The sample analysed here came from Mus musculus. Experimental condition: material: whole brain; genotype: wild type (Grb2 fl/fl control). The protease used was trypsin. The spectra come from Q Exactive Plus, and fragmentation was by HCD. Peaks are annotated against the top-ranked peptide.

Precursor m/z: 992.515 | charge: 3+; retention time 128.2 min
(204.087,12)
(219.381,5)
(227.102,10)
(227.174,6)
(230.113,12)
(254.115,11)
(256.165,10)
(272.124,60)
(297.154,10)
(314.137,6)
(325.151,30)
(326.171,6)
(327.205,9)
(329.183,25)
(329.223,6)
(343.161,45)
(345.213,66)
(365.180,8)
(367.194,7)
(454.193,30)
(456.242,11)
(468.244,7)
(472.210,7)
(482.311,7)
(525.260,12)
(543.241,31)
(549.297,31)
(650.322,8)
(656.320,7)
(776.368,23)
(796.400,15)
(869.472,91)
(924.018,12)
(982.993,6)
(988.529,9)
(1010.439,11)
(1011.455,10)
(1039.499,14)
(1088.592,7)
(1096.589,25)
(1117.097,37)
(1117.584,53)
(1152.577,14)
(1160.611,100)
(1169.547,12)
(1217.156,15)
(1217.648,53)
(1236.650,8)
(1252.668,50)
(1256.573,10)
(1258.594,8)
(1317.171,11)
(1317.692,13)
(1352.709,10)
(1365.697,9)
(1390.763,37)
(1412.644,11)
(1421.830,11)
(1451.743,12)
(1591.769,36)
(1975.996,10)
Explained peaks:
- internal LL, 227.174
- b3-H2O, 254.115
- b3, 272.124
- b4-H2O, 325.151
- internal PDL, 326.171
- y3-H2O, 327.205
- internal AISG, 329.183
- b4, 343.161
- y3, 345.213
- b5-H2O, 454.193
- y4-NH3, 456.242
- internal ELQP, 468.244
- b5, 472.210
- b6, 543.241
- b7, 656.320
- y8, 869.472
- y17²⁺, 924.018
- y18²⁺, 988.529
- y20²⁺, 1088.592
- y10, 1096.589
- y21²⁺, 1117.097
- y22²⁺, 1160.611
- y23²⁺, 1217.156
- y24²⁺, 1252.668
- y25²⁺, 1317.171
- y26²⁺, 1352.709
- y13, 1421.830
- b20-H2O, 1975.996
Proposed sequence: EAAAEAISGAEEGRPDLLVNLPGELQPTK, probable
PTMs: none | Elemental formula: C128H211N35O46 | Calculated monoisotopic mass: 2974.5247 Da | Share of listed intensity explained: 60% | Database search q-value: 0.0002 | Species: Mus musculus | Measured neutral mass: 2974.523 Da | Order taken from the database: E1-A3, A10-E11, G13-D16, L17-V19, N20-L21, P22-Q26, P27-K29